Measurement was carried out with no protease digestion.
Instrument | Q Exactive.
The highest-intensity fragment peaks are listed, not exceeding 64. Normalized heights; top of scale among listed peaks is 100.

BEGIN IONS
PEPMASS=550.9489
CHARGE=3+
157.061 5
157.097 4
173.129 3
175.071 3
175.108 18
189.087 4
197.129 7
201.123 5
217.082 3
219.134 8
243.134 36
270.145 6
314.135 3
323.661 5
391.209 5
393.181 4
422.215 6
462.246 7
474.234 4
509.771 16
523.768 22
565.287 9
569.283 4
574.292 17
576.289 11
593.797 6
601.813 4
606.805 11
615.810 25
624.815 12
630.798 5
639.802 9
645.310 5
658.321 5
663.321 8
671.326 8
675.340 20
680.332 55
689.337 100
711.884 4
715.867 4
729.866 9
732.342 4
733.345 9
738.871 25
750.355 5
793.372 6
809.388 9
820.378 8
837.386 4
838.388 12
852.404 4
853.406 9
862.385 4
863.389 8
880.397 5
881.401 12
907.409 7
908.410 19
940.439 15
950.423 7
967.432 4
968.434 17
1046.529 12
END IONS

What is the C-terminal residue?
G = glycine.

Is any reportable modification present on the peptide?
None.

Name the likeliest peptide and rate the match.
* VGAGHFRSPHTTEVVG (99%)

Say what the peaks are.
mz,ion
157.097,b2+
175.108,y2+
391.209,int. FRS
422.215,b5+
523.768,b10++
565.287,b11-H2O++
569.283,b6+
574.292,b11++
606.805,y11-NH3++
615.810,b12-H2O++
624.815,b12++
675.340,y12-NH3++
680.332,b13-H2O++
689.337,b13++
729.866,b14-H2O++
738.871,b14++
1046.529,b10+

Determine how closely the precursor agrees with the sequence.
The calculated m/z is 550.9497, so the error is -1.5 ppm.

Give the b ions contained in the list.
b2, b5, b6, b10, b11, b12, b13 and b14.

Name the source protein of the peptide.
Integrin alpha-4 (Itga4, Q00651, Mus musculus), residues 262 to 277.